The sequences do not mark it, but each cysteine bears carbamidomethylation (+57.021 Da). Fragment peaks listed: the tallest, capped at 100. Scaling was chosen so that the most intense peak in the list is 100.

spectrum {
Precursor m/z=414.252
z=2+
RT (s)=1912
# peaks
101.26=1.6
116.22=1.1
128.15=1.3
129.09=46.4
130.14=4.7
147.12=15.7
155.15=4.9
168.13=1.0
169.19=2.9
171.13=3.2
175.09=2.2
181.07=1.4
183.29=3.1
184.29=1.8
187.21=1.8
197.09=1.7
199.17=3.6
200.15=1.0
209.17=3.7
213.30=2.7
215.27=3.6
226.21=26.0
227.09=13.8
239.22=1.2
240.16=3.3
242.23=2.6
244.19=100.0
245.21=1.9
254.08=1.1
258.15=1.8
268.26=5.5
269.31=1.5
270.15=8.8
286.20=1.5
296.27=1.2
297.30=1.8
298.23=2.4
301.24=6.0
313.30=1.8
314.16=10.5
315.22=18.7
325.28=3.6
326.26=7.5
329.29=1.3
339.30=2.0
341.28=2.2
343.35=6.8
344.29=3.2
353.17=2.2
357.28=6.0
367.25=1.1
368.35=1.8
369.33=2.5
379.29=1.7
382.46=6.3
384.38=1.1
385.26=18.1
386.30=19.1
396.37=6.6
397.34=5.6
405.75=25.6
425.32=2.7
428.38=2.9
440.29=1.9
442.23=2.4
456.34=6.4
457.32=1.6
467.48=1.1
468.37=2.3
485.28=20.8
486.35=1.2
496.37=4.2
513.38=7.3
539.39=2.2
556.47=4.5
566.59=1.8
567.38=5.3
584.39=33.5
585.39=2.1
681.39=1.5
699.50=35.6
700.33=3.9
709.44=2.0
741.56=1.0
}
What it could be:
- KDVVAAPK [very high]
PTMs: none | Molecular formula: C37H66N10O11 | Observed mass: 826.489 Da | Residues whose order the peaks leave open: A6-P7
Annotated peaks: 244.19 is y2 or b2, 129.09 is y1-H2O, 699.50 is y7, 584.39 is y6, 226.21 is b2-H2O or y2-H2O, 485.28 is y5, 386.30 is y4, 315.22 is y3 or a3, 147.12 is y1, 326.26 is b3-NH3, 513.38 is b5, 343.35 is b3, 496.37 is b5-NH3, 700.33 is y7 iso1, 325.28 is b3-H2O, 425.32 is b4-NH3, 369.33 is y4-NH3, 298.23 is y3-NH3, 442.23 is b4, 468.37 is y5-NH3, 585.39 is y6 iso1, 486.35 is y5 iso1

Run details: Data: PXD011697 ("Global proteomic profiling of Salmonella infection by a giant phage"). Recorded for this sample: organism: Salmonella enterica serovar Typhimurium; material: cells; medium: M9CA medium with glucose. Enzyme: trypsin. The instrument used was Orbitrap Fusion Lumos. Fragment m/z values are accurate only to about 0.5.